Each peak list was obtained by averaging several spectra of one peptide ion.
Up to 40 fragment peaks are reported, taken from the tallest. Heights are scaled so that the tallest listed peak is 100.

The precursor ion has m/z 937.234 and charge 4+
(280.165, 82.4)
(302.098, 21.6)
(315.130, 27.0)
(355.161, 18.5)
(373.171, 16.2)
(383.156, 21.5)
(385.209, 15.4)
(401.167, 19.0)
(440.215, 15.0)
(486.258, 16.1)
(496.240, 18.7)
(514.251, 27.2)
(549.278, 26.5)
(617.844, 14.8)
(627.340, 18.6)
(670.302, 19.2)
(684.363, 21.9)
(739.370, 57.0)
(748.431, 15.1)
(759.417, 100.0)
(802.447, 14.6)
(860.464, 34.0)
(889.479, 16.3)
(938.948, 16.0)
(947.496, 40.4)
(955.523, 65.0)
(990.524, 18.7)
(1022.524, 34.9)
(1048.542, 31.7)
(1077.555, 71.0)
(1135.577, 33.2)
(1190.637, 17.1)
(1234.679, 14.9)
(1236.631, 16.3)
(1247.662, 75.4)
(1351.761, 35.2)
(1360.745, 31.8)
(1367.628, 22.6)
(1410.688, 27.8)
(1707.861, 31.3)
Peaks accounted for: 759.42 y6, 955.52 b10, 947.50 y8, 1351.76 b14, 860.46 y7, 1135.58 y10, 1048.54 y9, 1410.69 y13, 549.28 y4, 684.36 b7, 1236.63 y11, 385.21 int PTVS, 1234.68 b13-H2O, 617.84 b13-H2O 2+, 802.45 b17-NH3 2+
Candidate: NKPAATTVTAPVTVPTASTTEPTVSSTSTSTPISTWR [strong]
Modifications: none; Molecular formula: C161H265N43O59; Monoisotopic mass: 3744.9058 Da; Explained intensity: 40%; Backbone bonds with an ion: 11 of 36; Residues whose order the peaks leave open: N1-T7, V8-A10, P11-V14, P15-V24, P32-I33, S34-R37

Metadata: The sample originates from Escherichia coli. Fragmentation technique: HCD.